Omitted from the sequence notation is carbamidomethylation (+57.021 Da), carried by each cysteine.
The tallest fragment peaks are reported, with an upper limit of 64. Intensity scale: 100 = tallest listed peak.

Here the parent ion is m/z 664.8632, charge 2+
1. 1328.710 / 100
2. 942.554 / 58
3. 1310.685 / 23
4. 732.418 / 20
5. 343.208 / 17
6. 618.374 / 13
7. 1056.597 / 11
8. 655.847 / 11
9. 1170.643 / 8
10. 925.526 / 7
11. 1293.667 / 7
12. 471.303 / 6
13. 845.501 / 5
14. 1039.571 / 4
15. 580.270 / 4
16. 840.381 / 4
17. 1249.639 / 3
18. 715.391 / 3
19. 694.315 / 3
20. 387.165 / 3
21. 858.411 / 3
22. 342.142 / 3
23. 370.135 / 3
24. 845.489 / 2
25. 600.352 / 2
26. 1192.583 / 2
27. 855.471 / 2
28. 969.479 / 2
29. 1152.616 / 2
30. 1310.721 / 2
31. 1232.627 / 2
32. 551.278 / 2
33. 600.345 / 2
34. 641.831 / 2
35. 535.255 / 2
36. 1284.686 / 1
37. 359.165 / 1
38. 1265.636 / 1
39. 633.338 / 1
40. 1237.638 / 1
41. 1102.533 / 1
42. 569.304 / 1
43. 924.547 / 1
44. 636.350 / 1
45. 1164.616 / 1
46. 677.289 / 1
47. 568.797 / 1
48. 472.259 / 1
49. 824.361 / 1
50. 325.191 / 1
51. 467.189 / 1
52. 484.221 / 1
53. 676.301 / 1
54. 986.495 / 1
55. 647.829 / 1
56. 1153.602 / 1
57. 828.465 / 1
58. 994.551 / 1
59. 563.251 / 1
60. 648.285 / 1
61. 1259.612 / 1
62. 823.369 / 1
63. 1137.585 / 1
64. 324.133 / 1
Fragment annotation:
- 343.208: y3 +PAR
- 471.303: y4 +K
- 618.374: y5 +F
- 732.418: y6 +N
- 845.501: y7 +L
- 942.554: y8 +P
- 1056.597: y9 +N
- 1170.643: y10 +N
- 636.350: y11^2 +T
- 387.165: b4
- 484.221: b5 +P
- 858.411: b8 +LNF
- 986.495: b9 +K
- 715.391: y6-17
- 828.465: y7-17
- 925.526: y8-17
- 1039.571: y9-17
- 1153.602: y10-17
- 370.135: b4-17
- 467.189: b5-17
- 580.270: b6-17
- 694.315: b7-17
- 969.479: b9-17
- 1137.585: b11-17
- 568.797: b11-18^2
- 655.847: parent-18^2
- 1328.710: parent
- 325.191: int. NPL
- 472.259: int. PLNF
- 600.352: int. PLNFK
- 569.304: b11-18^2 iso1
Putative peptide: GTNNPLNFKPAR 99%
Mods: none
Precursor error: +9.1 ppm
Share of listed intensity explained: 79%
Bonds covered: 9 of 11
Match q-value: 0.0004
Neutral mass: 1327.712 Da
Specificity: one end was not made by the enzyme
Stretches of unproven order: P10-R12

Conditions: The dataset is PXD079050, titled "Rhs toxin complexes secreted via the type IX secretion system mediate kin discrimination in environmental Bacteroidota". The sample derives from Chryseobacterium nematophagum. Sample conditions: material: culture supernatant (secreted proteins); genotype: wild type; time: overnight culture; extract: TCA precipitation. Enzyme: trypsin. Instrument of acquisition: timsTOF HT.